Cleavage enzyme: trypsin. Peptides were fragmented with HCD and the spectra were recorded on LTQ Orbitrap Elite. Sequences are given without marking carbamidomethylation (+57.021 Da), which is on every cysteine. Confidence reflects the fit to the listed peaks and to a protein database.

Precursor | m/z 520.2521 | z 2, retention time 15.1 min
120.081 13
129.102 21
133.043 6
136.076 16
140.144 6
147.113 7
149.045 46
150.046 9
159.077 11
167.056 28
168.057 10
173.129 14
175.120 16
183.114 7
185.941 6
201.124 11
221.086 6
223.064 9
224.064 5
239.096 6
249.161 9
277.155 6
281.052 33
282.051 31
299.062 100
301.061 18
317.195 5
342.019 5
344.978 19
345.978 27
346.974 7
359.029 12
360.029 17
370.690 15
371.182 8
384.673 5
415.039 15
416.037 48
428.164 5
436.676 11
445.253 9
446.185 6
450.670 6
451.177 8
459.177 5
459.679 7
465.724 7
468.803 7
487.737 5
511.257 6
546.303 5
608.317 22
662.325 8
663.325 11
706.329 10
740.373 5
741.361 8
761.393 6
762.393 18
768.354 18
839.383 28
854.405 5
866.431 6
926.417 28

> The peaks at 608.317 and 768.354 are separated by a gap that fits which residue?
Observed 160.037, residue mass 160.031, matched to cysteine (C) with carbamidomethylation.

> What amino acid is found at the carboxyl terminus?
R (arginine).

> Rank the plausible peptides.
1. LSACYQAAR | 99%

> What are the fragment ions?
[(133.043, "immonium C(cam)"), (136.076, "immonium Y"), (173.129, "a2"), (175.120, "y1"), (183.114, "b2-H2O"), (201.124, "b2"), (317.195, "y3"), (384.673, "y6++"), (445.253, "y4"), (608.317, "y5"), (768.354, "y6"), (839.383, "y7"), (926.417, "y8")]

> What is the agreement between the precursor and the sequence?
The calculated m/z equals 520.2531; accordingly, the error equals -1.9 ppm.